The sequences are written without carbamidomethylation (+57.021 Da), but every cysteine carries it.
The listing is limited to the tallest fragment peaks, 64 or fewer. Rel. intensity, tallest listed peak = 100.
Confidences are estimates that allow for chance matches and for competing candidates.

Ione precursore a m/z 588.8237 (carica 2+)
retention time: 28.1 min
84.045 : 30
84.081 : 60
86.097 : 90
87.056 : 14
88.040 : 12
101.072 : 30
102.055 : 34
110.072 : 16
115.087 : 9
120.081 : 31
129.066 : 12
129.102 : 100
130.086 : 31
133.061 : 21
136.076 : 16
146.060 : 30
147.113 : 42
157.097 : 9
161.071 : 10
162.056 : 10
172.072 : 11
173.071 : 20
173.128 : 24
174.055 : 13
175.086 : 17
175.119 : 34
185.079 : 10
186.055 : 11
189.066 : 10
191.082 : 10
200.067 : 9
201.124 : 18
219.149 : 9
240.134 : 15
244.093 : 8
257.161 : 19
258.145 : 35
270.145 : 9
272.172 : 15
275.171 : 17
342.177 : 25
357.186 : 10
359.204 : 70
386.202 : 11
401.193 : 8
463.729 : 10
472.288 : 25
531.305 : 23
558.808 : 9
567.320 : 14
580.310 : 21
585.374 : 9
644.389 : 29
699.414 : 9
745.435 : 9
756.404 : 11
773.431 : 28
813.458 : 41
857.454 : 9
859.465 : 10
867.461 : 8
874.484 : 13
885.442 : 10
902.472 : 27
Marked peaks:
147.113 → y1 +K
275.171 → y2 +Q
531.305 → b4
644.389 → b5 +I
773.431 → b6 +E
902.472 → b7 +E
129.102 → y1-H2O
130.086 → y1-NH3
257.161 → y2-H2O
258.145 → y2-NH3
386.202 → y3-H2O
401.193 → b3-NH3
756.404 → b6-NH3
885.442 → b7-NH3
745.435 → a6
874.484 → a7
580.310 → prec-NH3++
84.045 → imm E-H2O
84.081 → imm K-NH3
86.097 → imm L/I
101.072 → imm Q
102.055 → imm E
120.081 → imm F
ID: [+43.0058]-RAFLIEEQK, probability 75%; anything else, probability 25%
Neutral mass: 1175.633 Da

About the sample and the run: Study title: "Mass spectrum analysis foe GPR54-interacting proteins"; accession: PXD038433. Taxonomy: Mus musculus. Conditions of this sample: strain: RAW264.7; material: macrophage cell line whole-cell lysate; time: 20 minutes; extract: anti-Gpr54 immunoprecipitation, on-bead tryptic digest. The protein sample was treated with trypsin for digestion. Fragmentation: HCD; instrument: Q Exactive.